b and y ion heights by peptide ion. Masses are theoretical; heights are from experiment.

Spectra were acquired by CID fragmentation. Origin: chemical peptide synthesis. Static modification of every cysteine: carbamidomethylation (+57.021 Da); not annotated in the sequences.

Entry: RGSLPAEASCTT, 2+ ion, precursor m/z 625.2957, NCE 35
214.130:0.01(b2+) 221.113:0.12(y2+) 291.672:0.01(b6++) 301.162:0.03(b3+)
356.193:0.01(b7++) 381.144:0.14(y3+) 391.711:0.10(b8++) 414.246:0.62(b4+)
435.227:0.17(b9++) 468.176:0.21(y4+) 511.299:0.18(b5+) 515.243:0.08(b10++)
539.213:0.24(y5+) 565.767:1.00(b11++) 582.336:0.23(b6+) 668.256:0.17(y6+)
711.378:0.44(b7+) 739.293:0.02(y7+) 782.416:0.59(b8+) 836.345:0.66(y8+)
869.448:0.35(b9+) 949.430:0.02(y9+) 1029.478:0.46(b10+) 1036.462:0.01(y10+)
1093.483:0.01(y11+) 1130.526:0.04(b11+)

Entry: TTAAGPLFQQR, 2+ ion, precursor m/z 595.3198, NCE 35
175.119:0.02(y1+) 203.103:0.04(b2+) 274.140:0.10(b3+) 303.178:0.09(y2+)
345.177:0.18(b4+) 346.198:0.02(y5++) 394.724:0.13(y6++) 402.198:0.13(b5+)
423.235:0.21(y7++) 431.236:0.27(y3+) 458.754:0.14(y8++) 494.272:0.95(y9++)
499.251:0.01(b6+) 544.796:0.05(y10++) 578.305:0.26(y4+) 612.335:0.03(b7+)
691.389:0.03(y5+) 759.404:0.07(b8+) 788.441:1.00(y6+) 845.463:0.94(y7+)
887.462:0.04(b9+) 916.500:0.35(y8+) 987.537:0.19(y9+) 1015.521:0.04(b10+)
1088.585:0.01(y10+)

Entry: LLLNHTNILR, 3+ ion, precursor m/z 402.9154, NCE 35
175.119:0.01(y1+) 201.147:0.01(y3++) 227.175:0.13(b2+) 258.169:0.01(y4++)
288.203:0.01(y2+) 296.184:0.01(b5++) 308.692:0.01(y5++) 340.259:0.01(b3+)
346.708:0.01(b6++) 377.222:0.02(y6++) 434.243:0.05(y7++) 454.302:0.01(b4+)
460.272:0.01(b8++) 490.785:1.00(y8++) 515.330:0.01(y4+) 547.327:0.14(y9++)
591.361:0.01(b5+) 616.378:0.01(y5+) 692.409:0.01(b6+) 753.437:0.01(y6+)
806.452:0.01(b7+) 867.480:0.01(y7+) 919.536:0.01(b8+)

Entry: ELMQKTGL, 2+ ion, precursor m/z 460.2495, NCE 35
132.102:0.02(y1+) 189.123:0.17(y2+) 243.134:0.12(b2+) 273.666:0.02(y5++)
290.171:0.19(y3+) 315.668:0.01(b5++) 339.186:0.73(y6++) 366.191:0.02(b6++)
374.174:0.08(b3+) 418.266:1.00(y4+) 502.233:0.02(b4+) 546.325:0.62(y5+)
630.328:0.02(b5+) 677.365:0.32(y6+) 731.376:0.05(b6+) 788.397:0.06(b7+)
790.449:0.01(y7+)

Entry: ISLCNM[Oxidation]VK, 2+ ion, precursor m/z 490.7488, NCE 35
147.113:0.03(y1+) 201.123:0.26(b2+) 246.181:0.05(y2+) 314.207:0.01(b3+)
334.149:0.01(y5++) 390.691:0.97(y6++) 393.217:0.04(y3+) 434.207:0.26(y7++)
474.238:0.05(b4+) 507.260:0.22(y4+) 588.281:0.01(b5+) 667.290:0.65(y5+)
735.316:0.02(b6+) 780.374:1.00(y6+) 834.385:0.11(b7+) 867.406:0.52(y7+)

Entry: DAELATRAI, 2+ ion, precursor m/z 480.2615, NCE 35
187.071:0.14(b2+) 203.139:0.30(y2+) 266.166:0.01(y5++) 316.114:0.42(b3+)
322.708:0.01(y6++) 359.240:0.22(y3+) 379.196:0.25(b7++) 387.229:0.17(y7++)
414.714:0.50(b8++) 429.198:0.58(b4+) 460.288:0.66(y4+) 500.235:0.45(b5+)
531.325:1.00(y5+) 601.283:0.14(b6+) 644.409:0.50(y6+) 757.384:0.68(b7+)
773.452:0.10(y7+) 828.421:0.67(b8+)

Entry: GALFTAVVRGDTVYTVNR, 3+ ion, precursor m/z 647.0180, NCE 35
194.619:0.01(y3++) 242.150:0.09(b3+) 245.143:0.02(y4++) 289.162:0.05(y2+)
326.674:0.08(y5++) 376.208:0.05(y6++) 388.230:0.19(y3+) 389.218:0.13(b4+)
426.732:0.06(y7++) 458.274:0.23(b9++) 484.246:0.02(y8++) 486.785:0.04(b10++)
489.278:0.32(y4+) 490.266:0.20(b5+) 544.298:0.14(b11++) 561.303:0.22(b6+)
590.807:0.19(y10++) 594.822:0.39(b12++) 640.341:0.23(y11++) 644.356:0.01(b13++)
652.341:0.88(y5+) 660.372:0.10(b7+) 689.875:0.41(y12++) 725.394:0.68(y13++)
725.888:0.68(b14++) 751.410:0.16(y6+) 759.440:0.15(b8+) 775.918:1.00(y14++)
776.412:1.00(b15++) 825.946:0.11(b16++) 849.452:0.76(y15++) 852.457:0.12(y7+)
882.968:0.04(b17++) 905.994:0.10(y16++) 915.541:0.05(b9+) 941.513:0.04(y17++)
967.484:0.02(y8+) 972.562:0.01(b10+) 1024.506:0.14(y9+) 1087.589:0.06(b11+)
1180.607:0.01(y10+) 1188.637:0.05(b12+) 1279.675:0.01(y11+) 1287.706:0.06(b13+)
1449.781:0.01(y13+) 1550.828:0.01(y14+)